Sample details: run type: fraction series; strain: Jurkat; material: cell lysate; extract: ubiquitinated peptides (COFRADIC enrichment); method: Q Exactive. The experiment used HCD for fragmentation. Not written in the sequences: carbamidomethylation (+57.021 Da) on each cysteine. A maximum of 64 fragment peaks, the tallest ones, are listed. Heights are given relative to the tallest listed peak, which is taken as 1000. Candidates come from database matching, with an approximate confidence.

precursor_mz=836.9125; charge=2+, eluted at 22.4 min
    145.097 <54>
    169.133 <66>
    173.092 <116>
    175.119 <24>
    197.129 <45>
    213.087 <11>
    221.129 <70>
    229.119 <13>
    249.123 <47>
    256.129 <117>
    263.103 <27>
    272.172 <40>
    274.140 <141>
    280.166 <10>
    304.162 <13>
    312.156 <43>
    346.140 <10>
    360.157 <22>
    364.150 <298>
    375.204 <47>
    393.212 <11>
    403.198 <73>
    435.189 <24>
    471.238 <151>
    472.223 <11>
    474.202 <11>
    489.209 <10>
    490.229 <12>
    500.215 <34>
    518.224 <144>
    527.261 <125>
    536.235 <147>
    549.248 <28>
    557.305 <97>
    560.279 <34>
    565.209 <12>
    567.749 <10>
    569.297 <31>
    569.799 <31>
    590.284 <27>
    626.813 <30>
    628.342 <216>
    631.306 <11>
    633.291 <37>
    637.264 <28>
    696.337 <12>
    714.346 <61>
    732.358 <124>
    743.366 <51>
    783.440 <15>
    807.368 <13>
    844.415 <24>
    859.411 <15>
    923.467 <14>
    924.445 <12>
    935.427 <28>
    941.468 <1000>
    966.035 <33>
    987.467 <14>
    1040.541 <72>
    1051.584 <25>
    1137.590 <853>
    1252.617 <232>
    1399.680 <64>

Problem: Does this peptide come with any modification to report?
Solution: Nope.

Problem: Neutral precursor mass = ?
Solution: In daltons, 1671.810, from (m/z − 1.00728) × 2.

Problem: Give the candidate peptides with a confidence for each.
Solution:
1. TATFDPVPTDAPTSPR, probability 0.99

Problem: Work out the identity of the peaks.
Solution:
m/z 175.119: y1
m/z 272.172: y2
m/z 557.305: y5
m/z 628.342: y6
m/z 743.366: y7
m/z 844.415: y8
m/z 941.468: y9
m/z 471.238: y9 2+
m/z 1040.541: y10
m/z 1137.590: y11
m/z 569.297: y11 2+
m/z 1252.617: y12
m/z 626.813: y12 2+
m/z 1399.680: y13
m/z 173.092: b2
m/z 274.140: b3
m/z 536.235: b5
m/z 633.291: b6
m/z 732.358: b7
m/z 923.467: y9-H2O
m/z 924.445: y9-NH3
m/z 256.129: b3-H2O
m/z 403.198: b4-H2O
m/z 518.224: b5-H2O
m/z 714.346: b7-H2O
m/z 145.097: a2
m/z 169.133: int(PV-CO)
m/z 197.129: int(PV)
m/z 213.087: int(DP)
m/z 221.129: int(TF-CO)
m/z 249.123: int(TF)
m/z 263.103: int(FD)
m/z 312.156: int(DPV)
m/z 346.140: int(TFD-H2O)
m/z 360.157: int(FDP)
m/z 364.150: int(TFD)
m/z 435.189: int(ATFD)
m/z 569.799: y11 2+ isotope

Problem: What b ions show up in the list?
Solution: b2, b3, b5, b6 and b7.